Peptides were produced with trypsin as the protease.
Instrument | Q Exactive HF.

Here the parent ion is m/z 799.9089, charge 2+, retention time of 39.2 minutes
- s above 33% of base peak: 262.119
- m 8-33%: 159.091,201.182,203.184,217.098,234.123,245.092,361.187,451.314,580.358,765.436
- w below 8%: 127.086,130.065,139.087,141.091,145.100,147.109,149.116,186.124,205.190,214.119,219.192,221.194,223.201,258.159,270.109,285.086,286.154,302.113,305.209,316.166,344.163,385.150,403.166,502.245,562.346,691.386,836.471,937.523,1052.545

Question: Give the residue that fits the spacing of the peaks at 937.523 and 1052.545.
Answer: It works out to 115.022, which fits aspartate (D) (residue mass 115.027).

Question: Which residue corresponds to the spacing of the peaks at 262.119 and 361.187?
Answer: The peaks are 99.068 apart, matching valine (V) with residue mass 99.068.

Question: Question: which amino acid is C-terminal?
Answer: Lysine, written K.

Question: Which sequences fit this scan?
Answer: FNVWDTAGQEK[iTRAQ8plex]
How sure: 99%

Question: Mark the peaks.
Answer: b2 262.119, immonium W 159.091, b2-NH3 245.092, y1 451.314, y4 765.436, y2 580.358, b3 361.187, a2 234.123, y5 836.471, y6 937.523, y7 1052.545, internal NV-CO 186.124, internal WD 302.113, b3-NH3 344.163, whole tag 305.209, internal VW 286.154, y3-NH3 691.386, y2-H2O 562.346, internal VW-CO 258.159, internal NV 214.119

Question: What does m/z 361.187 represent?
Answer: The identity of the m/z 361.187 peak is b3: the first 3 residues (FNV), charge 1+.

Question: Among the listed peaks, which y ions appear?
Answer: y1, y2, y4, y5, y6 and y7.